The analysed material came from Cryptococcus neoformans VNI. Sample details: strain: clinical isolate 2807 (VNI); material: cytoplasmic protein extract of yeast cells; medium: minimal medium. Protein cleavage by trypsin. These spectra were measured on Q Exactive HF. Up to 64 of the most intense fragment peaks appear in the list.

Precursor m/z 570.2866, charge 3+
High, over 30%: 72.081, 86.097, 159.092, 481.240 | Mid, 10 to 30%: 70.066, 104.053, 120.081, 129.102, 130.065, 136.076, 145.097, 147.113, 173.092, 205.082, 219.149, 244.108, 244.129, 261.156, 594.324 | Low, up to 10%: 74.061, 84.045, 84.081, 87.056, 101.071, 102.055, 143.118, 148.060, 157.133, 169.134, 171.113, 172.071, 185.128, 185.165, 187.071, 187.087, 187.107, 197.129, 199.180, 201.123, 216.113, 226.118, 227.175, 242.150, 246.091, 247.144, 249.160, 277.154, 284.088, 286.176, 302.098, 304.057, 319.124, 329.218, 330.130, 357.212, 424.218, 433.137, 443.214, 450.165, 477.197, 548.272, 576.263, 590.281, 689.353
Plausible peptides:
#1 TAAIQGSGWGWLGYNK (prob. 99%)
PTMs: none; Formula: C79H113N21O22; Theoretical neutral mass: 1707.8369 Da; Mass error: +0.6 ppm; Bonds covered: 8 of 15; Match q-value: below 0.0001; Protein match: Superoxide dismutase [Mn], mitochondrial (SOD2, J9VWW9); Protein positions: 146-161; Taxon: Cryptococcus neoformans; Observed mass: 1707.838 Da; Residues the ladder does not order: T1-A2, Q5-W11
Interpreted peaks:
147.113 y1
74.061 y1(2+)
261.156 y2
424.218 y3
481.240 y4
594.324 y5
173.092 b2
244.129 b3
357.212 b4
129.102 y1-18
226.118 b3-18
145.097 a2
329.218 a4
143.118 internal-LG-28
157.133 internal-AI-28
171.113 internal-LG
185.128 internal-AI
216.113 internal-GW-28
242.150 internal-IQ
244.108 internal-GW
84.045 Q-17 immonium
84.081 K-17 immonium
86.097 L/I immonium
87.056 N immonium
101.071 Q immonium
136.076 Y immonium
159.092 W immonium